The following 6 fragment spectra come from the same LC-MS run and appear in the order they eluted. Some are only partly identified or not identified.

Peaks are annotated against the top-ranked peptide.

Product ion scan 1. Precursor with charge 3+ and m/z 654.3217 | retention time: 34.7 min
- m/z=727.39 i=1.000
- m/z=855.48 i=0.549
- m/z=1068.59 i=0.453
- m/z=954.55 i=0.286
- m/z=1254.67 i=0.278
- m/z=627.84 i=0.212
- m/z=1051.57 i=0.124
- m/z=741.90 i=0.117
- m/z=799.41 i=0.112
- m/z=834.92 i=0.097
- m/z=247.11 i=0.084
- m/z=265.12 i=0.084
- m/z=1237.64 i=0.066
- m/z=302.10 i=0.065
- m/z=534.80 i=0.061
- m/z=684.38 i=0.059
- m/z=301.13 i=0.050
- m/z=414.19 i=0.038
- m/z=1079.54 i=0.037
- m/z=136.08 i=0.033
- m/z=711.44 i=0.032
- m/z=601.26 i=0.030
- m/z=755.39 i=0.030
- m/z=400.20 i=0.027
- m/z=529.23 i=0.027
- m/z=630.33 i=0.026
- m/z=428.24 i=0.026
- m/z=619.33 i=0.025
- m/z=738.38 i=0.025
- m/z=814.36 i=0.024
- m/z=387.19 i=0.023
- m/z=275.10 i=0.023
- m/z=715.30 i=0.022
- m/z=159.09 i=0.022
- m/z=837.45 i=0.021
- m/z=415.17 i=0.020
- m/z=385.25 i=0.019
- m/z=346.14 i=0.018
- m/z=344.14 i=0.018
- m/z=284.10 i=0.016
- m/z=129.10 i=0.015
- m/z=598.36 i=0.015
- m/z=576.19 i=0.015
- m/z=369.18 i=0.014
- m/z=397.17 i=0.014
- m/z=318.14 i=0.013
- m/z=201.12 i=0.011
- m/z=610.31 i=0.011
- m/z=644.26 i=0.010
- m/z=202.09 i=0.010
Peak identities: y5 (630.33) | y6 +P (727.39) | y7 +K (855.48) | y7++ (428.24) | y8 +V (954.55) | y9 +N (1068.59) | y9++ (534.80) | y10 +W (1254.67) | y10++ (627.84) | y11++ +I (684.38) | y12++ +D (741.90) | y13++ +D (799.41) | y14++ +A (834.92) | y9-NH3 (1051.57) | y10-NH3 (1237.64) | y10-NH3++ (619.33) | b2-H2O (275.10) | b3-H2O (346.14) | b5-H2O (576.19) | a2 (265.12) | internal WN (301.13) | internal ADD (302.10) | internal DDI (344.14) | internal WNV (400.20) | internal PC[+57.0215]R (414.19) | internal PC[+57.0215]RPV (610.31) | imm. Y (136.08) | imm. W (159.09)
First choice: EYADDIWNVKPC[+57.0215]RPVV
Conf.: 99%
Modifications: carbamidomethylation on C12
Formula: C88H133N23O26S

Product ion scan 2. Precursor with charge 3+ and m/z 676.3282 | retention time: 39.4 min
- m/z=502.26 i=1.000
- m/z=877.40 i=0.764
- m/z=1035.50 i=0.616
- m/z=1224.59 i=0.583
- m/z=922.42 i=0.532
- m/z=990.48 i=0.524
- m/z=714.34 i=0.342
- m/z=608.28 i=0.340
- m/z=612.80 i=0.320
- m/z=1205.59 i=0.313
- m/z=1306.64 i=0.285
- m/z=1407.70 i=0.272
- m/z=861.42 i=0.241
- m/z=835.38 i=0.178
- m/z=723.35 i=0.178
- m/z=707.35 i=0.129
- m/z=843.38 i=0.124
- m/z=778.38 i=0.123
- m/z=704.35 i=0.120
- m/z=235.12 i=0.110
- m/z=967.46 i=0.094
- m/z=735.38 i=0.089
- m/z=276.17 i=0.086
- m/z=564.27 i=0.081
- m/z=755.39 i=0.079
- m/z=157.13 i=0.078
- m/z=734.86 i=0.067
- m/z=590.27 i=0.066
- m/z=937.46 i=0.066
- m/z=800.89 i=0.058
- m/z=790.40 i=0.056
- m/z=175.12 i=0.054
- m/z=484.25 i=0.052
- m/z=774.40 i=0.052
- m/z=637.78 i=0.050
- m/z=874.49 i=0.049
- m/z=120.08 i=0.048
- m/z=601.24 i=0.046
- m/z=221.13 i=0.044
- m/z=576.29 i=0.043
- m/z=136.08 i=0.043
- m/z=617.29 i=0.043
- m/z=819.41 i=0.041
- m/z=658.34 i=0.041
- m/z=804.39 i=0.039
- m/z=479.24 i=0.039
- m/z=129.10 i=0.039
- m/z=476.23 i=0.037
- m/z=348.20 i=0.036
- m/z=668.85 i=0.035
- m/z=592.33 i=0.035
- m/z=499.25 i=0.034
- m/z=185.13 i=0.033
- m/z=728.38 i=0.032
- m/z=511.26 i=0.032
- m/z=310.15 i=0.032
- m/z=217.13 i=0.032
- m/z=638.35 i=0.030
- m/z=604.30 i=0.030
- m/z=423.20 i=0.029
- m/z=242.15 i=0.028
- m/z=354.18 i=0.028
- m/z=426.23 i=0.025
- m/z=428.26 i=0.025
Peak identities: y1 +R (175.12) | y2 +T (276.17) | y4 +PE (502.26) | y5 +D (617.29) | y6 +P (714.34) | y7 +Y (877.40) | y8 +I (990.48) | y9++ +H (564.27) | y10 +P (1224.59) | y10++ (612.80) | y12++ +PF (734.86) | b2 +AL (185.13) | y4-H2O (484.25) | a2 (157.13) | internal PH (235.12) | internal LQ (242.15) | internal PHI (348.20) | internal PFPH (479.24) | internal PHIY (511.26) | internal PHIYPD (723.35) | internal PFPHIY (755.39) | imm. F (120.08) | imm. Y (136.08)
First choice: ALQDMPFPHIYPDPETR
Conf.: 99%
Modifications: none
Formula: C92H135N23O27S
Protein: histidinol-phosphate transaminase (PPAR00522_LOCUS14040, A0A7S0V7D7)
Position in protein: 100-116

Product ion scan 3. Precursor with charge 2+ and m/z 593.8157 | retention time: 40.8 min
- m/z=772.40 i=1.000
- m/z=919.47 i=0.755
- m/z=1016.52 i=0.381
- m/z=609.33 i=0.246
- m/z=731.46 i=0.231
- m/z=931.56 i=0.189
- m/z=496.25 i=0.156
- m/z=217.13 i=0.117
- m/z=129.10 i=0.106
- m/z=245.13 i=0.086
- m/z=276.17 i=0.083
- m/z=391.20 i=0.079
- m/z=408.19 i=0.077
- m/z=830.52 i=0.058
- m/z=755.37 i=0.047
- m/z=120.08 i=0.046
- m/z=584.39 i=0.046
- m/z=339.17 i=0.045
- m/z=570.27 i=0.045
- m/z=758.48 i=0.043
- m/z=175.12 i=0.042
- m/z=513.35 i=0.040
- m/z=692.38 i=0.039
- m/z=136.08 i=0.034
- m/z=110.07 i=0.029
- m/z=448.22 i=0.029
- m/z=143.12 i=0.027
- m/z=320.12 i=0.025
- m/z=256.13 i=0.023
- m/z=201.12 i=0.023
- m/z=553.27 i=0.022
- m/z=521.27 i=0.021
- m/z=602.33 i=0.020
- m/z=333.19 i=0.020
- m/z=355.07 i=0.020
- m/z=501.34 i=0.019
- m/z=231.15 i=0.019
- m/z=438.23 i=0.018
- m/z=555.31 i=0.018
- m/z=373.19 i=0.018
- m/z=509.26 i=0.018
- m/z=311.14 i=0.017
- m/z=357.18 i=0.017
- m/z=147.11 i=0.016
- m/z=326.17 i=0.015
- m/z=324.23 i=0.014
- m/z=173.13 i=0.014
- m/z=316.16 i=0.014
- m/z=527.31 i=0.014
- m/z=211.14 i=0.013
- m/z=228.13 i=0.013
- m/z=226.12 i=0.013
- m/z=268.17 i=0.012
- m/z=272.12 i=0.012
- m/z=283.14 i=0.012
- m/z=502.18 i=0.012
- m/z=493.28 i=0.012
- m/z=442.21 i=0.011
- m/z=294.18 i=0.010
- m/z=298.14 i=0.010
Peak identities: y1 +R (175.12) | y3 +TG (333.19) | y4 +Y (496.25) | y5 +L (609.33) | y6 +Y (772.40) | y7 +F (919.47) | y8 +P (1016.52) | b3 +GIP (268.17) | y3-NH3 (316.16) | y6-NH3 (755.37) | a2 (143.12) | internal IP (211.14) | internal PF-CO (217.13) | internal PF (245.13) | internal FY-CO (283.14) | internal FY (311.14) | internal PFY (408.19) | internal IPFY (521.27) | imm. F (120.08) | imm. Y (136.08)
First choice: GIPFYLYTGR
Conf.: 99%
Modifications: none
Formula: C58H83N13O14
Protein: Tryptophan--tRNA ligase, cytoplasmic (PPAR00522_LOCUS8637, A0A7S0YEQ1)
Position in protein: 83-92

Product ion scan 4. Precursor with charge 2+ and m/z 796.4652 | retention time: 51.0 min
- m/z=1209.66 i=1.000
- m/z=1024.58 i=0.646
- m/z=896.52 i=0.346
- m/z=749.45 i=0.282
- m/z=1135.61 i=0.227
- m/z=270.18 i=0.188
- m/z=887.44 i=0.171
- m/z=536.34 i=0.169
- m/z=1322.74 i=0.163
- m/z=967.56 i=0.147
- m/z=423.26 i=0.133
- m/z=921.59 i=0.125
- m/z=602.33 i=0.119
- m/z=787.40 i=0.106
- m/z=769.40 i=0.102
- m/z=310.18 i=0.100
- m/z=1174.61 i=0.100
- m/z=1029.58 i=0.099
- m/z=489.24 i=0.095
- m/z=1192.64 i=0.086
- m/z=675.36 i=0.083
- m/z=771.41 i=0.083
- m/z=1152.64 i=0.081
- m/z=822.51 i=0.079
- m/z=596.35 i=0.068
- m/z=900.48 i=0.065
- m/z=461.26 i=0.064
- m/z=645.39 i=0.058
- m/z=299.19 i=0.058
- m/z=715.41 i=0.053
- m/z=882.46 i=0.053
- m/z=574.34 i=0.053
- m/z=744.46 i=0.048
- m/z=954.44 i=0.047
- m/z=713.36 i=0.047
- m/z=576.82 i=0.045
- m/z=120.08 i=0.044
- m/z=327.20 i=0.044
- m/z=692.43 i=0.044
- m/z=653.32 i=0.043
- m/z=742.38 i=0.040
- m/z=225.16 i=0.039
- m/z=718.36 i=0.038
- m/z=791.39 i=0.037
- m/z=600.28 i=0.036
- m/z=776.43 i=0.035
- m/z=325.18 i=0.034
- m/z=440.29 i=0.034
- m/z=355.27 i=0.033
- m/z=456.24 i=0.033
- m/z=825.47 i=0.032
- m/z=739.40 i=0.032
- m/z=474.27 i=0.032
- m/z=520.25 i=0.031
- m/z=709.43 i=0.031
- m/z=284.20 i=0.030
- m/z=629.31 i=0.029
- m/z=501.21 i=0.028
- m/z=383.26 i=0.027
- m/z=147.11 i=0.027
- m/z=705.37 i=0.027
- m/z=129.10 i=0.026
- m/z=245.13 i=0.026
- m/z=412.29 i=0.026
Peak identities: y1 +K (147.11) | y2 +Y (310.18) | y3 +L (423.26) | y4 +I (536.34) | y6 +GV (692.43) | y7 +G (749.45) | y8 +F (896.52) | y9 +A (967.56) | y10 +G (1024.58) | y11 +Q (1152.64) | y11++ (576.82) | y12 +G (1209.66) | y13 +L (1322.74) | b3 +VGL (270.18) | b4 +L (383.26) | b5 +G (440.29) | b10 (900.48) | y11-NH3 (1135.61) | y12-NH3 (1192.64) | a2 (129.10) | a4 (355.27) | a5 (412.29) | internal GLL (284.20) | internal GGVI (327.20) | imm. F (120.08)
First choice: VGLLGQGAFGGVILYK
Conf.: 99%
Modifications: none
Formula: C76H122N18O19
Protein: Protein kinase domain-containing protein (PPAR00522_LOCUS1216, A0A7S0Y9W3)
Position in protein: 20-35

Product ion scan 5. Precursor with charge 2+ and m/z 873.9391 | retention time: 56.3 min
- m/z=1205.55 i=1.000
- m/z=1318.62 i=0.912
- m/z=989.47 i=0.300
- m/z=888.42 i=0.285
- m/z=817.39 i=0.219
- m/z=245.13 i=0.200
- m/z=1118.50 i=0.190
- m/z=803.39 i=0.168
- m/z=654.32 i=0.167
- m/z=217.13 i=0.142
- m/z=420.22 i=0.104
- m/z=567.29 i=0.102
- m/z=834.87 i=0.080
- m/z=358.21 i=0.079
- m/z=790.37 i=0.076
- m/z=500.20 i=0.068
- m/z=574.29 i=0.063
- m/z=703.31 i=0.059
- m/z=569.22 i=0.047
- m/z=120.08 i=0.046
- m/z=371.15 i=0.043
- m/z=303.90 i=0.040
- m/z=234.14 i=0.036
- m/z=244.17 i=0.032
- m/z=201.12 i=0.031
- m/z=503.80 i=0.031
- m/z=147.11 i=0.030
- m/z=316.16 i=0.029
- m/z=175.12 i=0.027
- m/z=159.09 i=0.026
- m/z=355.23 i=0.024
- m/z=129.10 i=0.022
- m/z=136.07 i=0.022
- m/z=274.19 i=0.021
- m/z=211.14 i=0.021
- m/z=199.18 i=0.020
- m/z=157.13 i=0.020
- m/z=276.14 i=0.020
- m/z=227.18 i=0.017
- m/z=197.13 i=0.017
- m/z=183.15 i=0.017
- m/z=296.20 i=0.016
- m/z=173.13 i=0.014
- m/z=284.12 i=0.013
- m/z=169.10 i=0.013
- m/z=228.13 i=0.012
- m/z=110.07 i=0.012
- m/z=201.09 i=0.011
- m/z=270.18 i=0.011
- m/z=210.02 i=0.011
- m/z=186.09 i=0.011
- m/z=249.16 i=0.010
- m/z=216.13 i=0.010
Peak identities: y1 +K (147.11) | y2 +S (234.14) | y3 +W (420.22) | y4 +F (567.29) | y5 +S (654.32) | y6 +Y (817.39) | y7 +A (888.42) | y8 +T (989.47) | y9 +E (1118.50) | y10 +S (1205.55) | y11 +L (1318.62) | y1-H2O (129.10) | y2-H2O (216.13) | a2 (157.13) | internal AP (169.10) | internal LS-CO (173.13) | internal LS (201.12) | internal PF-CO (217.13) | internal PF (245.13) | internal APF (316.16) | internal PFL (358.21) | internal PFLSE (574.29) | imm. F (120.08) | imm. Y (136.07) | imm. W (159.09)
First choice: LAPFLSETAYSFWSK
Conf.: 99%
Modifications: none
Formula: C85H119N17O23
Protein: Betaine lipid synthase (PPAR00522_LOCUS6314, A0A7S0URH5)
Position in protein: 389-403

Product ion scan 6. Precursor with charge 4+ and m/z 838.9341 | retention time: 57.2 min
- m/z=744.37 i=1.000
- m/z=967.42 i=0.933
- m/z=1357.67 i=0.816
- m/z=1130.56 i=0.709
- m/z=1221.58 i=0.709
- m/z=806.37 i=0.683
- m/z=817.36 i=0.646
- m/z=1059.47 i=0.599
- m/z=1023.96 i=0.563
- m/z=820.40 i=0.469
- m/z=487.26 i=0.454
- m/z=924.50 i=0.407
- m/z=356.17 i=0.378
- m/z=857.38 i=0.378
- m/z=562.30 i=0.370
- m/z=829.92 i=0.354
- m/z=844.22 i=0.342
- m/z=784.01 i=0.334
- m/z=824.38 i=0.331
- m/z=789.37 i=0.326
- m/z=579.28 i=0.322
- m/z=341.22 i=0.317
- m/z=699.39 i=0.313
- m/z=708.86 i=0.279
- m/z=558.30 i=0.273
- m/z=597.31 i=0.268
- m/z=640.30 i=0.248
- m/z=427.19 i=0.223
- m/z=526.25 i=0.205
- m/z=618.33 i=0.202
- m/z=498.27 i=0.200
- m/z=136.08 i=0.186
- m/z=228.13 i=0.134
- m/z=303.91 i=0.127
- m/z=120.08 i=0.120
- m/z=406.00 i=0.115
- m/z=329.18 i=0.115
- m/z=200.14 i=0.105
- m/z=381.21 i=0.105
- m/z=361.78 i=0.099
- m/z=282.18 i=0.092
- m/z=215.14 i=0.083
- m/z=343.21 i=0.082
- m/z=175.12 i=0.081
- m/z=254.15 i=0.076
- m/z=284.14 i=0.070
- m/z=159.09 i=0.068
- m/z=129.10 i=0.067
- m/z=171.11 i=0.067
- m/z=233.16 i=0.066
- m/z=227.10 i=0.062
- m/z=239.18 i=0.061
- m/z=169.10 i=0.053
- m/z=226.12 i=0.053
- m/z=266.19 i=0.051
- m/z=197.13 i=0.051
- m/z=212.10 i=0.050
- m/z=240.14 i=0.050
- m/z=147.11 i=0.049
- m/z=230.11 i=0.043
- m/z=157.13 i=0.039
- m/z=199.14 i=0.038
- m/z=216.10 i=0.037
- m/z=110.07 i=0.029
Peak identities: y1 +R (175.12) | y3 +PA (343.21) | y5 +GS (487.26) | y6 +A (558.30) | y7 +W (744.37) | y11 (1130.56) | y13 +VQ (1357.67) | b9 (924.50) | y16-NH3++ (820.40) | b3-H2O (282.18) | internal AGS (216.10) | internal TVQ (329.18) | internal VVAA (341.22) | internal PEEAV (526.25) | imm. Y (136.08) | imm. W (159.09)
First choice: VTVQPNSVVAAGAYLPEEAVVQTGEVWAGSPAR
Conf.: 60%
Other possibilities: anything else (40%)

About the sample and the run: Organism: Polytomella sp. SAG 198.80. The digestion used trypsin. Instrument for these spectra: Q Exactive HF.